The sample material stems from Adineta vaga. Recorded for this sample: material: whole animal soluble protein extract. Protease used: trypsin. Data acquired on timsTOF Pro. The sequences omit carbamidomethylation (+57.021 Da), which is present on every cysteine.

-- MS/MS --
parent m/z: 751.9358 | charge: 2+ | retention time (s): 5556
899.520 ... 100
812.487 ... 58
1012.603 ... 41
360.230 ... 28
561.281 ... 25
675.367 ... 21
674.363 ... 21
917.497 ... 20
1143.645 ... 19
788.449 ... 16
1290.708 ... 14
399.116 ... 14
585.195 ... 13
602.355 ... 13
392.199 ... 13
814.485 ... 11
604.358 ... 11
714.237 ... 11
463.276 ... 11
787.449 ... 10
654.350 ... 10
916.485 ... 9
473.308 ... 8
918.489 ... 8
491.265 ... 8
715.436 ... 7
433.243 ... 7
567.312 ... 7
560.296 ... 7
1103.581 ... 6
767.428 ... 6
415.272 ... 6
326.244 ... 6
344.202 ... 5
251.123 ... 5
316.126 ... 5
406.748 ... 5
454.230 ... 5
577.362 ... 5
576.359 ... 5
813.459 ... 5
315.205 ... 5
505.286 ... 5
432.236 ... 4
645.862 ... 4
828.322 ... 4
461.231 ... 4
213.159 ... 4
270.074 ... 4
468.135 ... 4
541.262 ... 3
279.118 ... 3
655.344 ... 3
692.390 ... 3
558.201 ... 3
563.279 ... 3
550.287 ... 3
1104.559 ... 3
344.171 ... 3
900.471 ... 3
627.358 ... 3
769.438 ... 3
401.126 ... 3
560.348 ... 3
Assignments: 473.308 [y4] | 602.355 [y5] | 715.436 [y6] | 812.487 [y7] | 406.748 [y7++] | 899.520 [y8] | 1012.603 [y9] | 1143.645 [y10] | 1290.708 [y11] | 645.862 [y11++] | 213.159 [b2] | 360.230 [b3] | 491.265 [b4] | 604.358 [b5] | 788.449 [b7] | 463.276 [a4] | 576.359 [a5] | 251.123 [int. FM-CO] | 279.118 [int. FM] | 392.199 [int. LFM] | 454.230 [int. PIEN] | 505.286 [int. LFML] | 567.312 [int. PIENL]
ID: VLFMLSPIENLVK
Est. probability: 99%
Intensity explained: 57%
Backbone bonds with an ion: 8 of 12
Residues the ladder does not order: V1-L2, N10-K13